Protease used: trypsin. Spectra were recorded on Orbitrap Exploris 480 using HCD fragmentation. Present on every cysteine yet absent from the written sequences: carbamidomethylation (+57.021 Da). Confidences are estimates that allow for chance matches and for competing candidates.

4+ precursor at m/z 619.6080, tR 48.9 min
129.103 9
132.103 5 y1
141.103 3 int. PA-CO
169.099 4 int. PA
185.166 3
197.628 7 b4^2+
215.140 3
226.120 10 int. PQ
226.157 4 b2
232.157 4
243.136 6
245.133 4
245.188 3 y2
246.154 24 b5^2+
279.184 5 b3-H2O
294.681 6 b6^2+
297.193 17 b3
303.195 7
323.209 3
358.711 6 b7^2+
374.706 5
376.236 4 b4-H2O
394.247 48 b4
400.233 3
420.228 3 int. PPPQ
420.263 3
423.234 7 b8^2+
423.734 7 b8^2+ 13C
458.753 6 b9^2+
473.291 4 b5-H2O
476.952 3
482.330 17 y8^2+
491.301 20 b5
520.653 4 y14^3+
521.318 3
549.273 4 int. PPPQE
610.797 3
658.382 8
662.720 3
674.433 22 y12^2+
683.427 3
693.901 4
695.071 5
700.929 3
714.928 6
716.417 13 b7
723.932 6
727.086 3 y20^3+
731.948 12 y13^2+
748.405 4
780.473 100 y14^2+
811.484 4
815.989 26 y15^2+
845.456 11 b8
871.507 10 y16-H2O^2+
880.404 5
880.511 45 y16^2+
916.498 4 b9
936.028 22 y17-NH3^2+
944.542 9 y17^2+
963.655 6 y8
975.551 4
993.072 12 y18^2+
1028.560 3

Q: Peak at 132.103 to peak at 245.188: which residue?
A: Observed 113.085, residue mass 113.084, matched to leucine or isoleucine (L/I).

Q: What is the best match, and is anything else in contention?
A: {"KPAPPPQEAPDVVADRRPPVILL": "confident"}

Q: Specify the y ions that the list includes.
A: y1, y2, y8, y12, y13, y14, y15, y16, y17, y18 and y20.

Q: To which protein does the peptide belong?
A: Uncharacterized protein LOC113496765 (LOC113496765, A0A7E5VU75), residues 1052 to 1074 (shared; other genes: 1).

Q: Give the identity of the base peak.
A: The peak at m/z 780.473 belongs to y14^2+, i.e. the last 14 residues (PDVVADRRPPVILL), charge 2+.

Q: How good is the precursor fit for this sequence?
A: +0.8 ppm, based on a calculated m/z of 619.6075.